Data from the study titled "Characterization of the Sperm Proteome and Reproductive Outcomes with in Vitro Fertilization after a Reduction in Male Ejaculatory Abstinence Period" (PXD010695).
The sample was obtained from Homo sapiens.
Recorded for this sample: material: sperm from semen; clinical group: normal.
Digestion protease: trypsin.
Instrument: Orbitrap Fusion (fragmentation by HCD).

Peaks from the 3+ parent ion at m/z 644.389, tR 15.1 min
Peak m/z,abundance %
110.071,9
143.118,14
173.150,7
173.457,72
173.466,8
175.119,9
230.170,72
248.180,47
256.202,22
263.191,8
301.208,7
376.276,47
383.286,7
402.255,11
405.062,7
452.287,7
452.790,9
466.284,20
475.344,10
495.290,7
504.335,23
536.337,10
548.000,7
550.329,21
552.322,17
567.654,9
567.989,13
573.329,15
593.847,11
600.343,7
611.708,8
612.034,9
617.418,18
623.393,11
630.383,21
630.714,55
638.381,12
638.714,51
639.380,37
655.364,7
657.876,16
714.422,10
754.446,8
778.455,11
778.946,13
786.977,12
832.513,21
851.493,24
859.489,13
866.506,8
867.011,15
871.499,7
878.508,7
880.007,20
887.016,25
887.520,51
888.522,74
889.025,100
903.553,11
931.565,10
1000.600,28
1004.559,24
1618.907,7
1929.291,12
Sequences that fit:
* [TMT6plex]-ESK[TMT6plex]QPASQLQK[TMT6plex] (99%)
PTMs: a TMT 6/10/11-plex tag on the N-terminus, a TMT 6/10/11-plex tag on K3 and a TMT 6/10/11-plex tag on K11; Share of listed intensity explained: 31%; Bonds covered: 9 of 10; Protein's organism: Homo sapiens; Precursor neutral mass: 1930.145 Da
Peak labels: 230.170 = whole tag, 376.276 = y1+, 402.255 = b3++, 466.284 = b4++, 504.335 = y2+, 550.329 = b6++, 593.847 = b7++, 617.418 = y3+, 638.381 = p-H2O+++, 638.714 = p-NH3+++, 657.876 = b8++, 714.422 = b9++, 778.455 = b10++, 786.977 = y10++, 832.513 = y5+, 903.553 = y6+, 931.565 = b4+, 1000.600 = y7+